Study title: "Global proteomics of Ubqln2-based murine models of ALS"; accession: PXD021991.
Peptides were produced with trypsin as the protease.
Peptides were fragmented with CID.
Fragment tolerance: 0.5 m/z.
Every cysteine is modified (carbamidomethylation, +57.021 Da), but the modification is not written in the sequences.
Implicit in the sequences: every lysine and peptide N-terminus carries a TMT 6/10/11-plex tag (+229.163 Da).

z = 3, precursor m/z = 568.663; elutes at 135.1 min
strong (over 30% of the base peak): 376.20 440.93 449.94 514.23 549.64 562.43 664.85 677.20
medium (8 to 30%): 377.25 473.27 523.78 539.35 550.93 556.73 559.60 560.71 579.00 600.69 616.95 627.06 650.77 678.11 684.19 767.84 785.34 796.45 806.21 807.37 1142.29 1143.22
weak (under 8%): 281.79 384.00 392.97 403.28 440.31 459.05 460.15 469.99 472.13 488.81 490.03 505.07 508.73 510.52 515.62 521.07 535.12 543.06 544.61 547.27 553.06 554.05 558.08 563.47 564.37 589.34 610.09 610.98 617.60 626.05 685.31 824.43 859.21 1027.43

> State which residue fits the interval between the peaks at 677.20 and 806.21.
The two peaks differ by 129.01; this matches glutamate (E), residue mass 129.04.

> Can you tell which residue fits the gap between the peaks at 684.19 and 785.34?
Gap of 101.15 observed, consistent with residue mass 101.05 for threonine (T).

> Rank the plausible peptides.
* NQVLTLEDWK - 99%

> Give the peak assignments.
376.20 [y1] | 377.25 [y1 iso1] | 440.93 [b6-H2O++] | 449.94 [b6++] | 460.15 [y5++] | 472.13 [b2] | 510.52 [y6++] | 514.23 [b7++] | 616.95 [y8++] | 664.85 [b9++] | 677.20 [y3] | 678.11 [y3 iso1] | 684.19 [b4] | 685.31 [b4 iso1] | 785.34 [b5] | 806.21 [y4] | 807.37 [y4 iso1] | 1027.43 [b7] | 1142.29 [b8] | 1143.22 [b8 iso1]

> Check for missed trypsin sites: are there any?
No, none.

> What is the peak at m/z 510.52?
Identity of m/z 510.52: y6++ - the last 6 residues (TLEDWK), charge 2+.

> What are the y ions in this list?
y1, y3, y4, y5, y6 and y8.